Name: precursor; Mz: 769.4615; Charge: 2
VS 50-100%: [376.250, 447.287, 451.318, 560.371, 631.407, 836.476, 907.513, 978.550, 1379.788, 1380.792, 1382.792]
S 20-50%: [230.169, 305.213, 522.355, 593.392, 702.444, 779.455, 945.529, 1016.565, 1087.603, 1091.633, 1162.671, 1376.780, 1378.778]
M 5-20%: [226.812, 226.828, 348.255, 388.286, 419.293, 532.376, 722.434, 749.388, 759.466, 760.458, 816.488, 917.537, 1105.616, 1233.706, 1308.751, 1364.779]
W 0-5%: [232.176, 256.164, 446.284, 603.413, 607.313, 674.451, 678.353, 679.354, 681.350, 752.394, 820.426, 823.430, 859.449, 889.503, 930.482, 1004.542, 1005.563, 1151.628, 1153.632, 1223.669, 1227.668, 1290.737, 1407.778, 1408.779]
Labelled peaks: {"y1": 451.318, "y2": 522.355, "y3": 593.392, "y4": 722.434, "y5": 779.455, "y6": 836.476, "y7": 907.513, "y8": 978.550, "y9": 1091.633, "y10": 1162.671, "b1": 376.250, "b2": 447.287, "b3": 560.371, "b4": 631.407, "b5": 702.444, "b6": 759.466, "b7": 816.488, "b8": 945.529, "b9": 1016.565, "b10": 1087.603, "y7-H2O": 889.503, "a1": 348.255, "a2": 419.293, "a3": 532.376, "a4": 603.413, "a5": 674.451, "a8": 917.537, "parent-H2O²⁺": 760.458, "internal ALA": 256.164, "tag ion": 305.213}
Peptide call: [+304.2071]-AALAAGGEAAK[+304.2071], 0.99
Modified residues: a TMTpro tag on the N-terminus and a TMTpro tag on K11 | Chemical formula: C55[13C]14H118N14[15N]4O20 | Monoisotopic mass: 1536.9121 Da | Backbone bonds with an ion: 10 of 10 | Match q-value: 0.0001

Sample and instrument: The protease used was trypsin. The spectra were recorded on Orbitrap Fusion Lumos.